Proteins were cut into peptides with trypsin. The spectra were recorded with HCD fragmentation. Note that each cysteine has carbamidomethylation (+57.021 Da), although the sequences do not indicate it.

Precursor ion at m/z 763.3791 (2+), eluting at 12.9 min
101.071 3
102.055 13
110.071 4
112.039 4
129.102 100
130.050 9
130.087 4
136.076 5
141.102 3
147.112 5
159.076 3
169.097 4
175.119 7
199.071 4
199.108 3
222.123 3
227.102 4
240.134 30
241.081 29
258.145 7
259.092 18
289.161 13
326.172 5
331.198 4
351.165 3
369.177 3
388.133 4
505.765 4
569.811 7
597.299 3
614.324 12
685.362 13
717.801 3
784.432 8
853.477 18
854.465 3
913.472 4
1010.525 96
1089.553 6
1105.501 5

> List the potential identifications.
(ac)-SEEKPEVAPVENR (almost certain, 99%)

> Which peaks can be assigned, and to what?
1010.53,y9
240.13,int(EK-H2O)
241.08,b2-H2O
259.09,b2
102.06,a1
685.36,y6
289.16,y2
614.32,y5
130.05,b1
784.43,y7
175.12,y1
258.15,int(EK)
569.81,y10++
326.17,int(PEV)
913.47,y8
388.13,b3
169.10,int(AP)
227.10,int(PE)
505.77,y9++
199.11,int(PE-CO)
141.10,int(AP-CO)
597.30,y5-NH3

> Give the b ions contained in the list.
b1, b2 and b3.